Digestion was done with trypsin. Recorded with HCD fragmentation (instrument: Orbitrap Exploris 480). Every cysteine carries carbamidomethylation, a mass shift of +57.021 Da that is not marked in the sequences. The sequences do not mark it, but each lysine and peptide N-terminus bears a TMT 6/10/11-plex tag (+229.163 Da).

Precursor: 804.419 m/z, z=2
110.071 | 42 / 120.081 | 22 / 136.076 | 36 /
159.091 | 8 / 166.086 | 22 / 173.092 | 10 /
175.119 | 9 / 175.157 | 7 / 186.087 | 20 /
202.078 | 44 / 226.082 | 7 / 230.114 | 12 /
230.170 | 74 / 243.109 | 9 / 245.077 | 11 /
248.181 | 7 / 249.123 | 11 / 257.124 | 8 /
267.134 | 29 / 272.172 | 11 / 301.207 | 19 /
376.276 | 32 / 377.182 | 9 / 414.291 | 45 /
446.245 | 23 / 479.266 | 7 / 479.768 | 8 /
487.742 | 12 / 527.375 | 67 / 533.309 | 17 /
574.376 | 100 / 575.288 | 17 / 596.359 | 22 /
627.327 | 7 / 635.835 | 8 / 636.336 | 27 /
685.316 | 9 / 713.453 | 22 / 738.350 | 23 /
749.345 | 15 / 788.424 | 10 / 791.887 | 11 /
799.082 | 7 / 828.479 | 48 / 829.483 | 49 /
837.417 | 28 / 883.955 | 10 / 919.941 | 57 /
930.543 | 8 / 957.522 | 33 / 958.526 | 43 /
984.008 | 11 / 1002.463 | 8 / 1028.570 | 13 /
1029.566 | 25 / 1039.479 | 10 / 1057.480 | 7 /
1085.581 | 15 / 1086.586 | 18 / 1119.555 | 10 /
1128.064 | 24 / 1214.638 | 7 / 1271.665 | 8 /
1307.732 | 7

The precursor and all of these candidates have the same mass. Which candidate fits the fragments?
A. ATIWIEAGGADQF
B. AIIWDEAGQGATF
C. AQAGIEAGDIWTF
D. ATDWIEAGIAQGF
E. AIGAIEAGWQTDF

Answer: B

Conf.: firm, 99%
Fragment annotation: 166.086 -> y1; 267.134 -> y2; 301.207 -> b1; 414.291 -> b2; 527.375 -> b3; 713.453 -> b4; 828.479 -> b5; 957.522 -> b6; 1028.570 -> b7; 1085.581 -> b8; 249.123 -> y2-18; 377.182 -> y4-18; 230.114 -> internal GAT; 243.109 -> internal GQG; 257.124 -> internal AGQ; 120.081 -> imm F; 159.091 -> imm W; 230.170 -> tag ion; 829.483 -> b5 iso1; 1086.586 -> b8 iso1